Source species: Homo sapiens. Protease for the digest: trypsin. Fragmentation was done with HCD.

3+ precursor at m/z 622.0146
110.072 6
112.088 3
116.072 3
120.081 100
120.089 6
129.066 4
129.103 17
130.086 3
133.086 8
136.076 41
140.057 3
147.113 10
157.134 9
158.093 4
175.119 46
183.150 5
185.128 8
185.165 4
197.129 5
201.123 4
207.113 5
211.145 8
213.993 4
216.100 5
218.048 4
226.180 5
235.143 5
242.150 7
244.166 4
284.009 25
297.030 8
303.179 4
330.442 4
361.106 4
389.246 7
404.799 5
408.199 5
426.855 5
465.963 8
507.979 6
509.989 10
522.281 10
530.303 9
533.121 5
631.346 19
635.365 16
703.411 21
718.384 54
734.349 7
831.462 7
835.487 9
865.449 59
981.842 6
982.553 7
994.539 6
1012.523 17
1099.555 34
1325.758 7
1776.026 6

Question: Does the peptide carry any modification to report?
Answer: Negative.

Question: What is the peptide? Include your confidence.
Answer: RRPEILSFFSTNLQR
Match probability: 99%

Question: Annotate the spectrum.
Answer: 175.119 (y1) | 303.179 (y2) | 530.303 (y4) | 631.346 (y5) | 718.384 (y6) | 865.449 (y7) | 1012.523 (y8) | 1099.555 (y9) | 158.093 (y1-NH3) | 522.281 (b4-NH3) | 635.365 (b5-NH3) | 835.487 (b7-NH3) | 982.553 (b8-NH3) | 201.123 (internal-LS) | 216.100 (internal-TN) | 242.150 (internal-LQ) | 112.088 (imm(R-NH3)) | 120.081 (imm(F))

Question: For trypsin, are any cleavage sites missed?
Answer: The number of missed sites is 1: after R1.

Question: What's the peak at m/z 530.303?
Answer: What appears at m/z 530.303 is y4, namely the last 4 residues (NLQR), charge 1+.

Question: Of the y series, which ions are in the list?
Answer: y1, y2, y4, y5, y6, y7, y8 and y9.